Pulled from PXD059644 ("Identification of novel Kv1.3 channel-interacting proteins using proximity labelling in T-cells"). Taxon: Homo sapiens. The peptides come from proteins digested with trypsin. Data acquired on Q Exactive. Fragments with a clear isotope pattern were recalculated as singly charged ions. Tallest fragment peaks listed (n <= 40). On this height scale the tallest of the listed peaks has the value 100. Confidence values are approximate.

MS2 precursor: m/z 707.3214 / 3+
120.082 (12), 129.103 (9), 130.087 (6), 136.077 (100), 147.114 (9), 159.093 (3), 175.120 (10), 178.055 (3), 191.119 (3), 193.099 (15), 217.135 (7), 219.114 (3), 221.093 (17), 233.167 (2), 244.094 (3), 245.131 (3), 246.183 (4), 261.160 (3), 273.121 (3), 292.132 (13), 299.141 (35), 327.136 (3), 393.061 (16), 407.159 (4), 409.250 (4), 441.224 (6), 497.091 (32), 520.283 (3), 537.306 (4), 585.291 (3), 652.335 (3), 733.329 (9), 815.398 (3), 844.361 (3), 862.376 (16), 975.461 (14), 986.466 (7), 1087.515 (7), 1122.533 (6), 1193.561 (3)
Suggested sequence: TMMGYWSTQGC[Carbamidomethyl]KLVDTNK
Confidence: 60%
Competing matches: QQHQQGDESQKMRGDYGK (confidence 15%)
Labelled peaks (best match): imm(Y) at 136.077, y(1)-H2O at 129.103, y(1) at 147.114, y(1)-NH3 at 130.087, y(7)^2 at 409.250, imm(W) at 159.093, y(2) at 261.160